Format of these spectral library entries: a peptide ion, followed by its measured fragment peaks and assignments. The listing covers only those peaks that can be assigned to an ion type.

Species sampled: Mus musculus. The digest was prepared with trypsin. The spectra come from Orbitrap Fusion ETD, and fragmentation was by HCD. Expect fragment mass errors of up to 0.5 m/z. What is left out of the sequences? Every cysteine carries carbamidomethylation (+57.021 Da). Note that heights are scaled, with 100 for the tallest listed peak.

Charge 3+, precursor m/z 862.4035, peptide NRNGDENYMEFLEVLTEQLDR
(135.92,32) <Imm-Y> / (175.18,36) <y(1)> / (290.08,21) <y(2)> / (531.32,39) <y(4)> / (612.38,63) <b(10)(2+)>
(660.23,42) <y(5)> / (685.90,48) <b(11)(2+)> / (733.57,27) <b(12)-H2O(2+)> / (742.52,31) <b(12)(2+)> / (761.42,100) <y(6)>
(762.43,49) <y(6) iso1> / (800.27,44) <b(7)> / (807.06,46) <b(13)(2+)> / (874.43,81) <y(7)> / (875.52,36) <y(7) iso1>
(963.32,41) <b(8) or b(16)(2+)> / (973.51,34) <y(8)> / (1102.56,36) <y(9)> / (1103.59,27) <y(9) iso1> / (1223.52,47) <b(10)>
(1224.50,24) <b(10) iso1>
Reliability: almost certain